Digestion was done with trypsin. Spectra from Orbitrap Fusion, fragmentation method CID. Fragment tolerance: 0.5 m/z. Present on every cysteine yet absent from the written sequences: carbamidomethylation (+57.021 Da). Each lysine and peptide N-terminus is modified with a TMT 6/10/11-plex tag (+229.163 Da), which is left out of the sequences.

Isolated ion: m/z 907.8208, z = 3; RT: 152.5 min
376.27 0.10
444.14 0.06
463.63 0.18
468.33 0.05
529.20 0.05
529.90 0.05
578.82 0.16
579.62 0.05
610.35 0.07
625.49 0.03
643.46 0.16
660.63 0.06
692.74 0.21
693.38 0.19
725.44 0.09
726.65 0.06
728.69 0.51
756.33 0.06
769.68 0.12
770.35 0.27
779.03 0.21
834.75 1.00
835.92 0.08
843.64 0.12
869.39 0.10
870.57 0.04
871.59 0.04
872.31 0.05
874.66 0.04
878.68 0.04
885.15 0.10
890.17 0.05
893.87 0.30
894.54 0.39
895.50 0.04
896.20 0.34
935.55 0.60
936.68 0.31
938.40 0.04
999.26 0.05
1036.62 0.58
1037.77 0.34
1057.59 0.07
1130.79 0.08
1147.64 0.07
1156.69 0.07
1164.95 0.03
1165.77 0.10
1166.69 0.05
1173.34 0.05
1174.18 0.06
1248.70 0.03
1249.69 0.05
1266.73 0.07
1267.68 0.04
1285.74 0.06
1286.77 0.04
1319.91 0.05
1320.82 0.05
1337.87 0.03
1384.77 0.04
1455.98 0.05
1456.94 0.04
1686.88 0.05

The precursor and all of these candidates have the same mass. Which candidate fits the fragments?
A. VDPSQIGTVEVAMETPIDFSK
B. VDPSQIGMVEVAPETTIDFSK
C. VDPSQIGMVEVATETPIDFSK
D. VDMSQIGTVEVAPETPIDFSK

(C)
Matching b and y ions: 11 for A, 14 for B, 18 for C and 9 for D.

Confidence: firm, 99%
Peak assignments: 376.27: y1 +K | 725.44: y4 +DFS | 935.55: y6 +PI | 468.33: y6++ | 1036.62: y7 +T | 1165.77: y8 +E | 1266.73: y9 +T | 1337.87: y10 +A | 756.33: b5 | 869.39: b6 +I | 1057.59: b8 +GM | 1156.69: b9 +V | 578.82: b9++ | 1285.74: b10 +E | 643.46: b10++ | 1384.77: b11 +V | 692.74: b11++ | 728.69: b12++ +A | 779.03: b13++ +T | 843.64: b14++ +E | 893.87: b15++ +T | 999.26: b17++ +PI | 1147.64: y8-H2O | 1248.70: y9-H2O | 1249.69: y9-NH3 | 834.75: b14-H2O++ | 885.15: b15-H2O++ | 770.35: b13-H2O++ or b13-NH3++ | 870.57: b6 isotope | 936.68: y6 isotope | 1037.77: y7 isotope | 1166.69: y8 isotope | 1286.77: b10 isotope